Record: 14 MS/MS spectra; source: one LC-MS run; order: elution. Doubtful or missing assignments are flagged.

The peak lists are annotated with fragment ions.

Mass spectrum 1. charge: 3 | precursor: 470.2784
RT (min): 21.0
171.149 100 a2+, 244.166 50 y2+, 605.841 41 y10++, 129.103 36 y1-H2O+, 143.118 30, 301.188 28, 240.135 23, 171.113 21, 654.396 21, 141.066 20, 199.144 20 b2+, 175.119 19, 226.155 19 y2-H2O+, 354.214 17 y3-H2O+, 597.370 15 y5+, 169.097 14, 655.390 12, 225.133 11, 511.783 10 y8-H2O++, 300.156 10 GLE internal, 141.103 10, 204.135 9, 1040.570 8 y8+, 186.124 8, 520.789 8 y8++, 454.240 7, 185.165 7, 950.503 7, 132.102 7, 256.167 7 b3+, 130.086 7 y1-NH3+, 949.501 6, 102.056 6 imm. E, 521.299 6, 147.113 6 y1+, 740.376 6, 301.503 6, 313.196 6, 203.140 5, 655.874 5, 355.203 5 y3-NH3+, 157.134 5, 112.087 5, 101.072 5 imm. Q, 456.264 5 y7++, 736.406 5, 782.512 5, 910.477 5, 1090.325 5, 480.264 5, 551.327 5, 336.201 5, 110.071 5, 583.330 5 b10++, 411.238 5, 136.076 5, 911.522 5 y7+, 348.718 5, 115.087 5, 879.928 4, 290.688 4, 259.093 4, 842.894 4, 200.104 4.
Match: VVGLEEK[Carbamidomethyl]PKQPK 40%; VVGLEEKPK[Carbamidomethyl]QPK 25%; VVGLEE[Carbamidomethyl]KPKQPK 10%
Too few site-determining ions to place the modification firmly.

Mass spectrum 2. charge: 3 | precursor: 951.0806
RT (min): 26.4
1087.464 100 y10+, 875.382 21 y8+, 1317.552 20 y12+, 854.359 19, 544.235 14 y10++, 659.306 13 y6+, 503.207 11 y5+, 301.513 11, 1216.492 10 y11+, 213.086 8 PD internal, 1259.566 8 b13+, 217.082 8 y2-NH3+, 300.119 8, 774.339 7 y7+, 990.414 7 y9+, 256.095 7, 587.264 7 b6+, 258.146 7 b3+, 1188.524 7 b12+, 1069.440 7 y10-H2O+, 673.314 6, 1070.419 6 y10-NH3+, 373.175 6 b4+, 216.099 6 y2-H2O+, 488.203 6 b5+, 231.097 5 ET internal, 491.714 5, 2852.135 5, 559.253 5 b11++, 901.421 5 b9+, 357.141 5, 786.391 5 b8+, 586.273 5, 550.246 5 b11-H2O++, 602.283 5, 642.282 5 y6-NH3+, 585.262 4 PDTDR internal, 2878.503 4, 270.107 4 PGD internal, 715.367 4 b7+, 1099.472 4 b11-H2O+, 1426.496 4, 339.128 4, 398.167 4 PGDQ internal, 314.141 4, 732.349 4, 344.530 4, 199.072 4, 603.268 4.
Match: TGVDDVKADDTAAGSETEPDTDRPGDQS as its M+2 isotope 99%
Share of listed intensity explained: 75% | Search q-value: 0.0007

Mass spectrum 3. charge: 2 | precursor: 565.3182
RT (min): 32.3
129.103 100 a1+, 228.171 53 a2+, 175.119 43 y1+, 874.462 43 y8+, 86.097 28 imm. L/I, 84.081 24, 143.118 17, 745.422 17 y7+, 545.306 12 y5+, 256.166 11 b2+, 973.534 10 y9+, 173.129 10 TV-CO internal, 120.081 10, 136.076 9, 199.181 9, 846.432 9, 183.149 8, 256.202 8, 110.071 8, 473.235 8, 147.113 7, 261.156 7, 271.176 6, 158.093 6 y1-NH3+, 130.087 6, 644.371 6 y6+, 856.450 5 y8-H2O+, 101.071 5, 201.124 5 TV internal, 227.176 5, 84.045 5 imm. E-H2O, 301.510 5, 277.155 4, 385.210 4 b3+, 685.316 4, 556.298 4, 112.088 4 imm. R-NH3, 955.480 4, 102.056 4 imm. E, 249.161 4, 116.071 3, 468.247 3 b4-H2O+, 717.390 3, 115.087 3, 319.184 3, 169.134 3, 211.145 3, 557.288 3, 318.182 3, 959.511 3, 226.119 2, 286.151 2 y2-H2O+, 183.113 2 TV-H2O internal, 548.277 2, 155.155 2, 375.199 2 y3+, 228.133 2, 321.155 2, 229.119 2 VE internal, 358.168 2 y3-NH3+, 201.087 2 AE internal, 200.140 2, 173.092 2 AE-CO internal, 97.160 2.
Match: [Carbamidomethyl]-VVETVGLAER 90%
Share of listed intensity explained: 65% | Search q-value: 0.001 | Source protein: ABC transporter ATP-binding protein (OGH68_14380, A0ABY6I6B7) | Residues: 142-151 | Organism: Streptomyces peucetius

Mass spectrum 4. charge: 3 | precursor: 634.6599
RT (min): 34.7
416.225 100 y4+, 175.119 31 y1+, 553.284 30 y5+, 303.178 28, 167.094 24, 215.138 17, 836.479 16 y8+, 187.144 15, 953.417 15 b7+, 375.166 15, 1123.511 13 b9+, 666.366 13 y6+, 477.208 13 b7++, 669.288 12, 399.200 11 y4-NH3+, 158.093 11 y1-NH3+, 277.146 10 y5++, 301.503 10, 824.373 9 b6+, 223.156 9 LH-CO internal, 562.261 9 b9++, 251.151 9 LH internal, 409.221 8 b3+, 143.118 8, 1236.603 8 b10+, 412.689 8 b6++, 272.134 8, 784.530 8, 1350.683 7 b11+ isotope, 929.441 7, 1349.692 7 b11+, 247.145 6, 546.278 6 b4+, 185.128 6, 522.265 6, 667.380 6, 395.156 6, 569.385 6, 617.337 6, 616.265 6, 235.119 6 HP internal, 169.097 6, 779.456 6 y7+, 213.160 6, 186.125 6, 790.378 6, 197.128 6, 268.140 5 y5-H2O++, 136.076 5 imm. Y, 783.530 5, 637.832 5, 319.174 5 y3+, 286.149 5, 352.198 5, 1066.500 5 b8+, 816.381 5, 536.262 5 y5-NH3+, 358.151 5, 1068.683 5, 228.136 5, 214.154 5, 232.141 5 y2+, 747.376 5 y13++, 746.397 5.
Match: [Carbamidomethyl]-TLHHYDEIGLLHPSGR 40%; TLH[Carbamidomethyl]HYDEIGLLHPSGR 30%
Too few site-determining ions to place the modification firmly.

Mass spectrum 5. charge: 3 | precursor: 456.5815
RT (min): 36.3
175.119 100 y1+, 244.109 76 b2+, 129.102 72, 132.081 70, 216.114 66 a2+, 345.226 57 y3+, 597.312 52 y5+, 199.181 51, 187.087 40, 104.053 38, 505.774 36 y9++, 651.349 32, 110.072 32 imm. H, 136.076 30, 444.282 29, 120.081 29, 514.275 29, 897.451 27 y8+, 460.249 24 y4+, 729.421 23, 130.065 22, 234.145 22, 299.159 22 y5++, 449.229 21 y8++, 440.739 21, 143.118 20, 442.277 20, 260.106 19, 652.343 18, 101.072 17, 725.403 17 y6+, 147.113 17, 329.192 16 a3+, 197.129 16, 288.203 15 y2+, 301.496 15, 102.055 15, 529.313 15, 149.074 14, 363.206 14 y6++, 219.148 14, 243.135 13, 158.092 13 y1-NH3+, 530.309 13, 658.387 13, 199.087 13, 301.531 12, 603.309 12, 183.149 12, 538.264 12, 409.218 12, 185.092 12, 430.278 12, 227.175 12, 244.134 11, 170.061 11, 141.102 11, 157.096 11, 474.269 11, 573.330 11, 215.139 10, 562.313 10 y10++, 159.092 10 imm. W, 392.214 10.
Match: GWLIGDKHDGIR as its M+1 isotope 99%
Share of listed intensity explained: 39% | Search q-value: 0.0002 | Source protein: Acyl-CoA dehydrogenase (OGH68_19045, A0ABY6I8U2) | Residues: 278-289 | Organism: Streptomyces peucetius

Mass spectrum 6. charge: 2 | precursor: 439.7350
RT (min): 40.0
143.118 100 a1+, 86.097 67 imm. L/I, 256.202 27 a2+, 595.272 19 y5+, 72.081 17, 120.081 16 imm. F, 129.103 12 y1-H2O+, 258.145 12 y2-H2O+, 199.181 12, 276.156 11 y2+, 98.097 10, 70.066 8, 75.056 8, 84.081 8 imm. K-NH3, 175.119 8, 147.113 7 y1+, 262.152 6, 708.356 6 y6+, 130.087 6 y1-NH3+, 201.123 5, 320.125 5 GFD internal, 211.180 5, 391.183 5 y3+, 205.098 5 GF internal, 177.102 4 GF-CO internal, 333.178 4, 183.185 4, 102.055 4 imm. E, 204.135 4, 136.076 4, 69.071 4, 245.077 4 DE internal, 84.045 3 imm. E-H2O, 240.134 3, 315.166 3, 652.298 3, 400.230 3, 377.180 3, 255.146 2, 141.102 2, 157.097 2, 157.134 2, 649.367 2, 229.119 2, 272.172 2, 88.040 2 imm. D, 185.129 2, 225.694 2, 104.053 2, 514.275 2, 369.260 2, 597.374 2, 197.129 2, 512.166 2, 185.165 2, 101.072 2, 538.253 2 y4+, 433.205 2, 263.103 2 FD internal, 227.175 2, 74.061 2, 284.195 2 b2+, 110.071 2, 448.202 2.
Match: [Carbamidomethyl]-ILGFDEK 70%

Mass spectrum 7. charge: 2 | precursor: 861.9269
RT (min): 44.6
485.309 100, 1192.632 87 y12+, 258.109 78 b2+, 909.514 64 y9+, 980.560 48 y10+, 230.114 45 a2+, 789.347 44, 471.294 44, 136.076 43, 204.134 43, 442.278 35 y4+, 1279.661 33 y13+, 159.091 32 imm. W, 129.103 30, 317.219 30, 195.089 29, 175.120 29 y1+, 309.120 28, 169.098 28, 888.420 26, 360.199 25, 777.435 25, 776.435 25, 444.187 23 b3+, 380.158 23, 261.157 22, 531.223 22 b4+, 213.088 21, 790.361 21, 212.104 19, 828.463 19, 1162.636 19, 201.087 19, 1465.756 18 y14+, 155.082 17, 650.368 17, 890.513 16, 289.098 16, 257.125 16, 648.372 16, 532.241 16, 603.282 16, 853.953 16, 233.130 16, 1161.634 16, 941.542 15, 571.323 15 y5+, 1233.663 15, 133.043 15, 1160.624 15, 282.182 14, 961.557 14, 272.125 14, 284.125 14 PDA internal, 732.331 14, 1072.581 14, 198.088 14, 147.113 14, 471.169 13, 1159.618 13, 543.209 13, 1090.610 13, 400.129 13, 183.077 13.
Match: [Carbamidomethyl]-AEWSPDAPAAVEPIGR 65%; AE[Carbamidomethyl]WSPDAPAAVEPIGR 5%
Too few site-determining ions to place the modification firmly.

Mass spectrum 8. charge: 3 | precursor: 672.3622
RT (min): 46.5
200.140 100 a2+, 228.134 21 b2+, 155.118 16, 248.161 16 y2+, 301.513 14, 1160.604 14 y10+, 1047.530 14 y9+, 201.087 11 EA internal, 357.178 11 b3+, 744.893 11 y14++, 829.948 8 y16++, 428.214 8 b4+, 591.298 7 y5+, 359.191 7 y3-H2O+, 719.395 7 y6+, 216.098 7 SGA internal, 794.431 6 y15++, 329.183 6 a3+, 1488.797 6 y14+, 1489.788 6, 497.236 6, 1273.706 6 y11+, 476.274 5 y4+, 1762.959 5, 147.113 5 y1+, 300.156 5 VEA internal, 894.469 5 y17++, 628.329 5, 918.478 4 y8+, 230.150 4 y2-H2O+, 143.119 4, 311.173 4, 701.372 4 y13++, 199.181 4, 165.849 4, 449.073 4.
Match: [Carbamidomethyl]-AVEAVSGALLEQAKDVETK 70%

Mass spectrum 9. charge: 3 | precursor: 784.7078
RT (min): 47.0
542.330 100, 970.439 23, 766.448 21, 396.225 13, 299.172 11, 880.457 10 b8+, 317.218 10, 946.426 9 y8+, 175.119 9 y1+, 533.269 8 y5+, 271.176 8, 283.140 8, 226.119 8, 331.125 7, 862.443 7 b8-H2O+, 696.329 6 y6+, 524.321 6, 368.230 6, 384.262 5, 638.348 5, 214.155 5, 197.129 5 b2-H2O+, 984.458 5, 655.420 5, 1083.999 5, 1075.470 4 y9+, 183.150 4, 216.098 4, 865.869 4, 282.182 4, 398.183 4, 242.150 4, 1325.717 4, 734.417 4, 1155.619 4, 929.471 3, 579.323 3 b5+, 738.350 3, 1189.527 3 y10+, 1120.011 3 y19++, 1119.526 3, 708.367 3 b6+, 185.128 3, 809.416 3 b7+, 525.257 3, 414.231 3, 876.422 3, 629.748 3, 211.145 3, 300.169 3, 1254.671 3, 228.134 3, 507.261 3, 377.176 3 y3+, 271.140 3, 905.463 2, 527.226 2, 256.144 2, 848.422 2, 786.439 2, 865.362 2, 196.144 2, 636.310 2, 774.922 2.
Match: LTGLH[Carbamidomethyl]ETAPWNEYSYGVSDR 30%; [Carbamidomethyl]-LTGLHETAPWNEYSYGVSDR 5%
Too few site-determining ions to place the modification firmly.

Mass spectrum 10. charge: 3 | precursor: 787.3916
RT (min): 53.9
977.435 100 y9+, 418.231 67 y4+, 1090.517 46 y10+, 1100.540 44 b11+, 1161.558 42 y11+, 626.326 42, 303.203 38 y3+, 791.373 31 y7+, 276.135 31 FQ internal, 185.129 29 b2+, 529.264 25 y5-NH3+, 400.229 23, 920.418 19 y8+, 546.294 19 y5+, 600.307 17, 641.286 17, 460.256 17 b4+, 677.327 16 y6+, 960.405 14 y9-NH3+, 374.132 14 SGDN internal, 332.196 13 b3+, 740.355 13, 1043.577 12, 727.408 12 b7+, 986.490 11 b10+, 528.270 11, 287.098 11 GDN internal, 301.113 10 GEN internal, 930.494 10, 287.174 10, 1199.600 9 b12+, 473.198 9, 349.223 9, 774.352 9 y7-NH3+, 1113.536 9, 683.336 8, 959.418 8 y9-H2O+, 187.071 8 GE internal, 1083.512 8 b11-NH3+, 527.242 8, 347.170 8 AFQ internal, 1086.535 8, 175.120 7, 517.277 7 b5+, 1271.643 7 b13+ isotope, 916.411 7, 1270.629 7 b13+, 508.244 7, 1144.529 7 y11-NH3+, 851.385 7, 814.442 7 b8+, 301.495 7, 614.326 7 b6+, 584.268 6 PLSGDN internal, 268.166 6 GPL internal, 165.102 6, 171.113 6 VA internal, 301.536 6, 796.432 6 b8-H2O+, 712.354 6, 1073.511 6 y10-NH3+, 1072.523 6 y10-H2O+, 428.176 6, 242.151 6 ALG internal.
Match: IAFQGPLSGDNVALGENMQN[Deamidated]GVK 99%
Share of listed intensity explained: 74% | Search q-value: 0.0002

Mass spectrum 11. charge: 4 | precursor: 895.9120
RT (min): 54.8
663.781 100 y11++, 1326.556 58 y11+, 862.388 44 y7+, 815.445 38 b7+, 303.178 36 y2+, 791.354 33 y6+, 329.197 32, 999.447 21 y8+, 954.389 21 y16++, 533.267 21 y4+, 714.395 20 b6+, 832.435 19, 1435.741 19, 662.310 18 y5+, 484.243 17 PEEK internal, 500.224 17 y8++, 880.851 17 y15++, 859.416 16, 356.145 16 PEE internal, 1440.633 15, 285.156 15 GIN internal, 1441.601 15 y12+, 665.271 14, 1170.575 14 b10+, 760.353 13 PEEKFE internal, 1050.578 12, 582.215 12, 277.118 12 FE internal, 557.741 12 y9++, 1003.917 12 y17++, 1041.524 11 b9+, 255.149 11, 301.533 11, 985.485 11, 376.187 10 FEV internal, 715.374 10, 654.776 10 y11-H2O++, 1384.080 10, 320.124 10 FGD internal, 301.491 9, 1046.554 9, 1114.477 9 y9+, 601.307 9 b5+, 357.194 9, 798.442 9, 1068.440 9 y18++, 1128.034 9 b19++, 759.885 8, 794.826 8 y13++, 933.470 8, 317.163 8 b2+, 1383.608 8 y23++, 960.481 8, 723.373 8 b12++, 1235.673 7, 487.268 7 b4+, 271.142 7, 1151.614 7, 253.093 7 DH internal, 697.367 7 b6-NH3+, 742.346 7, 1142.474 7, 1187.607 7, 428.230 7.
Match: [Carbamidomethyl]-KMGINLTPEEKFEVFGDFDPDDHAEETEQR 50%; K[Carbamidomethyl]MGINLTPEEKFEVFGDFDPDDHAEETEQR 20%
Too few site-determining ions to place the modification firmly.

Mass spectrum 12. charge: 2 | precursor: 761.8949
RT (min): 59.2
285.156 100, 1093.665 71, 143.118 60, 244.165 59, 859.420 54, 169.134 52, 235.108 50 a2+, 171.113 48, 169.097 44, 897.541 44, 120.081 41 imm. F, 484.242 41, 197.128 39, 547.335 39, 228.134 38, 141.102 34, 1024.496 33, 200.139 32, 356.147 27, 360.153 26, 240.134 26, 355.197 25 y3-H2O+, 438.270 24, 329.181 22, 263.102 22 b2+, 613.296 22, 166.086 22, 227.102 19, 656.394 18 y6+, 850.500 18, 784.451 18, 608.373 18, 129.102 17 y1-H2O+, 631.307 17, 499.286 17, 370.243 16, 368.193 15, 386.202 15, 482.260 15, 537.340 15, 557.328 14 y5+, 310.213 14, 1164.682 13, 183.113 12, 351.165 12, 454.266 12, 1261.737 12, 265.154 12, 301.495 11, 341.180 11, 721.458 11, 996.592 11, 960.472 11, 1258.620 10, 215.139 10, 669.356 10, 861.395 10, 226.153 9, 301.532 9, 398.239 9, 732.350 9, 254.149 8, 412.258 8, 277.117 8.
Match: DFTVNAM[Oxidation]AVALPEK as its M+1 isotope 25%; DFTVNAM[Oxidation]AVALEPK as its M+1 isotope 5%
These differ by one swap of neighbours.

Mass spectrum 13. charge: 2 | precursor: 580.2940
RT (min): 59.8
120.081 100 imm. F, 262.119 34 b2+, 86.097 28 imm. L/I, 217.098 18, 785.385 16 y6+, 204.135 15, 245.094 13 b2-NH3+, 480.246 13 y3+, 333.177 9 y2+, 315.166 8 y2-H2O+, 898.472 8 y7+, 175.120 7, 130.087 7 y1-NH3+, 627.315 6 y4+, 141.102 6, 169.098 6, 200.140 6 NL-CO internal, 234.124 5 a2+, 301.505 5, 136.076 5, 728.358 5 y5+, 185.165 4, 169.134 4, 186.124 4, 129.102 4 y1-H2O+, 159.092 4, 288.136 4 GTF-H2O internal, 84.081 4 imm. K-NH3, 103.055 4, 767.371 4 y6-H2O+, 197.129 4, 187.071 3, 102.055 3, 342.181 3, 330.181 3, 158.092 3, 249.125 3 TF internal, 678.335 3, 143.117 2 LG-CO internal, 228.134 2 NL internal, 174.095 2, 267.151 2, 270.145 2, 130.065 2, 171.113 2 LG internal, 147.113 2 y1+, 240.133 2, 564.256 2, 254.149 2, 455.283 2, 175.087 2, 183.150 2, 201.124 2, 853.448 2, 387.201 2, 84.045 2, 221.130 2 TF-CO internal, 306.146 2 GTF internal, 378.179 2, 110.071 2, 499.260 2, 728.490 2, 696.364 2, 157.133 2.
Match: FNLGTFFE[Carbamidomethyl]K 60%; FNLGTFFEK[Carbamidomethyl] 15%
Too few site-determining ions to place the modification firmly.

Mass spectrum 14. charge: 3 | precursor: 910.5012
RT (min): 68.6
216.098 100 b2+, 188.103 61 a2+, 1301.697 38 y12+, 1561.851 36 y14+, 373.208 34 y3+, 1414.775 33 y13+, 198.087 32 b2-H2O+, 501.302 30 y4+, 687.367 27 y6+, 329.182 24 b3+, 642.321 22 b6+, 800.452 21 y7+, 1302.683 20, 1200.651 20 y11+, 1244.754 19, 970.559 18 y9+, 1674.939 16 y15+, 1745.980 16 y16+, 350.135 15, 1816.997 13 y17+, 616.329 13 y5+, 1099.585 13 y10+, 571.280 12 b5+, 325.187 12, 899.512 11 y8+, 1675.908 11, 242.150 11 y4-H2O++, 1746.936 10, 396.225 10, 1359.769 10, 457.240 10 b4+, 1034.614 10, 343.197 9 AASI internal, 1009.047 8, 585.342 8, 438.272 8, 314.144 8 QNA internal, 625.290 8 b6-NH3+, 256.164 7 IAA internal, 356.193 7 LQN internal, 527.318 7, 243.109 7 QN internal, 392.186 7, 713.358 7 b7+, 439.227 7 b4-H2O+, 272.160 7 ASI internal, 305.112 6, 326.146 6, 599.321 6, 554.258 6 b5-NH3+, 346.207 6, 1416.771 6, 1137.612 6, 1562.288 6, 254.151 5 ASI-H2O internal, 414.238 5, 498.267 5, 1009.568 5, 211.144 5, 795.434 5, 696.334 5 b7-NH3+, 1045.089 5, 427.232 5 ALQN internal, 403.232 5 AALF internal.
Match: [Carbamidomethyl]-SALQNAASIAALFLTTEAVIADKPEK 75%

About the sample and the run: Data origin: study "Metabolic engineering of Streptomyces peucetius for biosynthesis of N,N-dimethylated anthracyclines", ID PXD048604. organism=Streptomyces peucetius subsp. caesius. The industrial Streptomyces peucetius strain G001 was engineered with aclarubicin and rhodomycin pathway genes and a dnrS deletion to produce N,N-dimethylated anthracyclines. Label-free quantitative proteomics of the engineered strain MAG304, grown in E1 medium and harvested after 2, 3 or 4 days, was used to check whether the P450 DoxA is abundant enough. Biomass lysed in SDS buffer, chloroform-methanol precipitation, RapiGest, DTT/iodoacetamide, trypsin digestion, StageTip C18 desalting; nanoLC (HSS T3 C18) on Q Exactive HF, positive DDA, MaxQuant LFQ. Digested with trypsin. Mass spectrometer Q Exactive HF, fragmentation HCD.